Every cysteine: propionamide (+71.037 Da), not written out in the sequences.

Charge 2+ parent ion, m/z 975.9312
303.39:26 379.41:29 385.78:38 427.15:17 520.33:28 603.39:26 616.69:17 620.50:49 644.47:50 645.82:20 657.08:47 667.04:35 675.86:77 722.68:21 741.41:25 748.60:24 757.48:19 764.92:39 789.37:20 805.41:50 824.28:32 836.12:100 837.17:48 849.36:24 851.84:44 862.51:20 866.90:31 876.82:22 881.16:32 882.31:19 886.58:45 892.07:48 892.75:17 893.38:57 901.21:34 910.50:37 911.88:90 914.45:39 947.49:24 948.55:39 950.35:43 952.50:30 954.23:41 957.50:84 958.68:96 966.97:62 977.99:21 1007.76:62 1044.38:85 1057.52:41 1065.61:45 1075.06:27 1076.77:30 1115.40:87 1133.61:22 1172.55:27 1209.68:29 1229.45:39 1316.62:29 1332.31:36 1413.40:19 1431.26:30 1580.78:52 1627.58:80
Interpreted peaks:
427.15,b(5)-NH3
520.33,y(5)
764.92,b(17)^2
789.37,b(8)
836.12,y(9)
837.17,y(9) iso1
893.38,b(20)^2
966.97,parent-H2O^2
1044.38,b(11)
1115.40,b(12)
1172.55,b(13)
1229.45,b(14)
1316.62,b(15)
1413.40,b(16)-H2O
1627.58,b(18)
Call: KNSGGTEDSPAAGGSDPVSAM(+15.99) (confidence 99%)
Mods: oxidation on M21 | Chemical formula: C76H123N23O35S | Matched intensity: 29% | Backbone bonds with an ion: 10 of 20 | Residues whose order the peaks leave open: K1-D8, S9-A11, S19-A20

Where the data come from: The sample analysed here came from Eubacterium maltosivorans. Conditions of this sample: material: cells; time: late exponential phase. The protease used was trypsin. The mass spectrometer used was LTQ Orbitrap, with CID as the fragmentation method. Expect fragment mass errors of up to 0.5 m/z.